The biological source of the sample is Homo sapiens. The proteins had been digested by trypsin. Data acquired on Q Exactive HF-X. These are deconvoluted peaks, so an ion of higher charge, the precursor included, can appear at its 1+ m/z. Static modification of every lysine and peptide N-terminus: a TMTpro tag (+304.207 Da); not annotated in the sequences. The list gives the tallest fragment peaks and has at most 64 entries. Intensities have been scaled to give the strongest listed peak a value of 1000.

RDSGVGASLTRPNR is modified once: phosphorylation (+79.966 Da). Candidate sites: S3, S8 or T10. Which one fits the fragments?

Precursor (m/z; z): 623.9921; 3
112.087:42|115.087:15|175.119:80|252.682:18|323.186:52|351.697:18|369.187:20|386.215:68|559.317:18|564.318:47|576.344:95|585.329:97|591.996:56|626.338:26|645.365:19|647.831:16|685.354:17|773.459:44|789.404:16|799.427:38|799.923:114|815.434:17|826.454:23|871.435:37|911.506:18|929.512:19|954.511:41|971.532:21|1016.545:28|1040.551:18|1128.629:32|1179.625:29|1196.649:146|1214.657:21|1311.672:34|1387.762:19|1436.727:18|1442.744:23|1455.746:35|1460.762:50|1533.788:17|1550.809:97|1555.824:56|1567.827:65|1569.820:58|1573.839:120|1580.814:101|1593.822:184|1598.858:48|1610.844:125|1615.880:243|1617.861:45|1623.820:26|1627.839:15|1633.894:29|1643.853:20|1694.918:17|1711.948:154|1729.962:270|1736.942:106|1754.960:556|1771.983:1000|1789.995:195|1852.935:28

The modified residue is S3: RDS(ph)GVGASLTRPNR. For y11++ at 564.318 and y9 at 971.532, S3 gives a match and placement on S8 gives none. S3, not T10, is consistent with y11++ at 564.318 and y9 at 971.532.

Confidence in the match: 0.99
Marked peaks: {"175.119": "y1 +R", "386.215": "y3 +PN", "971.532": "y9", "564.318": "y11++ +GV", "576.344": "b2 +RD", "369.187": "y3-NH3", "626.338": "y5-NH3", "826.454": "y7-NH3", "954.511": "y9-NH3", "1196.649": "y12-H3PO4", "1311.672": "y13-H3PO4", "559.317": "b2-NH3", "645.365": "b3-H3PO4", "323.186": "b3-H3PO4++", "351.697": "b4-H3PO4++", "929.512": "b7-H3PO4", "1016.545": "b8-H3PO4", "112.087": "Imm-R-NH3"}